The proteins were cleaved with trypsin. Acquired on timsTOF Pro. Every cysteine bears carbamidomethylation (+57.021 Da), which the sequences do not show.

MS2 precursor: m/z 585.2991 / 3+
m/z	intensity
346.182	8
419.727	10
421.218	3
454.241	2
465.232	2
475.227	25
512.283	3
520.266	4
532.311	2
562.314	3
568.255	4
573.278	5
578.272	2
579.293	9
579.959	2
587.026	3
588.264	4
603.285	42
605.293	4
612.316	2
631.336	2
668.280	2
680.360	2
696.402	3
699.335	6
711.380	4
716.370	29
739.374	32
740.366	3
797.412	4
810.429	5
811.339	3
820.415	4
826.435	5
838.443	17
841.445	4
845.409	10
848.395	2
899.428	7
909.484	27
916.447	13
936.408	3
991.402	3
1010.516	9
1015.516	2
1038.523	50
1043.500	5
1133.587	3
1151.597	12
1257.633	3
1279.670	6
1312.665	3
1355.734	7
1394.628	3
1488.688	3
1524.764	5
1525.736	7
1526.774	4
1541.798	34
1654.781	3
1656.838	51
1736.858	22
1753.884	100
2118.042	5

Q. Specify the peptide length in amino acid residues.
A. It has 16 residues.

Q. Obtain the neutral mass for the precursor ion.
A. By the relation M = (m/z − 1.00728) × 3, M is 1752.875 Da.

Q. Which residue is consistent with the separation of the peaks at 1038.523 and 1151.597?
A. The spacing comes out at 113.074. That corresponds to leucine or isoleucine (L/I), residue mass 113.084.

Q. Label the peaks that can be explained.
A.
346.182	y3
475.227	y4
603.285	y5
716.370	y6
845.409	y7
916.447	y8
1015.516	y9
1355.734	y12
1541.798	y14
1656.838	y15
739.374	b7
838.443	b8
419.727	b8++
909.484	b9
1038.523	b10
1151.597	b11
1279.670	b12
699.335	y6-NH3
899.428	y8-NH3
1524.764	y14-NH3
820.415	b8-H2O
1133.587	b11-H2O
631.336	b12-H2O++
711.380	a7
579.293	prec-H2O+++
1753.884	prec

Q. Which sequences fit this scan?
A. PDADRLAVAELQENGR
Chance of being right: 0.99

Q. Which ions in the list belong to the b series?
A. b7, b8, b9, b10, b11 and b12.

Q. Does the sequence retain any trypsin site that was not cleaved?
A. The enzyme failed to cut after R5, giving a count of 1.

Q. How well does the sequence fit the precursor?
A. The theoretical m/z is 585.2991, which gives an error of 0.0 ppm.